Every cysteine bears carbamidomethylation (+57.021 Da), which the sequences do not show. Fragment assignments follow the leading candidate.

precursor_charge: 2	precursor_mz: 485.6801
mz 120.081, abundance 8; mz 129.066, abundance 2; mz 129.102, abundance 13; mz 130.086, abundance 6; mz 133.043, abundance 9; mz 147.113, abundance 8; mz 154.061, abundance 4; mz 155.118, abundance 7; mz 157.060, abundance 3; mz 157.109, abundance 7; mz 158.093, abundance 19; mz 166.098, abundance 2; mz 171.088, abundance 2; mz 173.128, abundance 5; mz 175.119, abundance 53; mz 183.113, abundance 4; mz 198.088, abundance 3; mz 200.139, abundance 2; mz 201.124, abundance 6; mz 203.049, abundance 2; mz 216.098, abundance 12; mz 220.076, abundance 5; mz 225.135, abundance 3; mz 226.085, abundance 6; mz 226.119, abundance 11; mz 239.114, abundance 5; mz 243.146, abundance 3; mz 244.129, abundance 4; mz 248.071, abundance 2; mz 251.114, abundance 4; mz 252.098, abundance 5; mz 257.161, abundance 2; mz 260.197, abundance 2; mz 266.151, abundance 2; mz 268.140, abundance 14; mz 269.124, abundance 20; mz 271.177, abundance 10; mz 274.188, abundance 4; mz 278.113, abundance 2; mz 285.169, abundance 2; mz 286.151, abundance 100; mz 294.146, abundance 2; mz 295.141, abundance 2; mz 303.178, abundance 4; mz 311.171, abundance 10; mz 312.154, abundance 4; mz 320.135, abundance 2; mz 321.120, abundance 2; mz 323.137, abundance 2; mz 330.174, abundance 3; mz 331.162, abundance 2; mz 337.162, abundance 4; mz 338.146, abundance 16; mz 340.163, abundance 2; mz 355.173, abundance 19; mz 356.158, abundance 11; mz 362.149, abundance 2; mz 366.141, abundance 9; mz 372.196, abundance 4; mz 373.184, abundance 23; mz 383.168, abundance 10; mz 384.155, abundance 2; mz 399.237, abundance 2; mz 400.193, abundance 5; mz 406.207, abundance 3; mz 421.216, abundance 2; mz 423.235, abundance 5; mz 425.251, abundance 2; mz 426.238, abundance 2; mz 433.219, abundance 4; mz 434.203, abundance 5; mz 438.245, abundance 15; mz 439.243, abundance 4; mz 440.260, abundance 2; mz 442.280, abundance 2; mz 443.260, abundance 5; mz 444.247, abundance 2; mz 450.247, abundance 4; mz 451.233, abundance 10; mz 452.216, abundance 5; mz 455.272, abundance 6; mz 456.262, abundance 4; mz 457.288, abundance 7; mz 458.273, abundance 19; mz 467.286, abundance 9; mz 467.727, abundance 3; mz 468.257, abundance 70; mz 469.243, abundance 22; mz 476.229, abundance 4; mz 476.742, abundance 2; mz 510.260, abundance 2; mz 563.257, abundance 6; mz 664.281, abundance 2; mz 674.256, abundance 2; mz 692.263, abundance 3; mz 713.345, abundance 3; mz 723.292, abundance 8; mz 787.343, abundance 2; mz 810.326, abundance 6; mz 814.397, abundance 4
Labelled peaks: 175.12 -> y1 | 158.09 -> y1-17 | 133.04 -> a1 | 723.29 -> y5 | 157.11 -> y1-18 | 563.26 -> y4 | 810.33 -> y6 | 220.08 -> a2 | 274.19 -> y2 | 362.15 -> y5^2 | 257.16 -> y2-17 | 248.07 -> b2
Peptide: CSCCEVR, 0.90
Mass error: -1.0 ppm; Cleavages seen: 5 of 6; Protein match: Si:ch211-183d21.1 (si:ch211-183d21.1, A0A8P4G4I0); Position in protein: 738-744; Taxon: Dicentrarchus labrax; Observed mass: 969.346 Da; Residues the ladder does not order: C4-E5

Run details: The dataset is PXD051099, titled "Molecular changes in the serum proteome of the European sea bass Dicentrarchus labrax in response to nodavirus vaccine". The sample is from Dicentrarchus labrax. For digestion, trypsin was used. MS used: Orbitrap Exploris 480.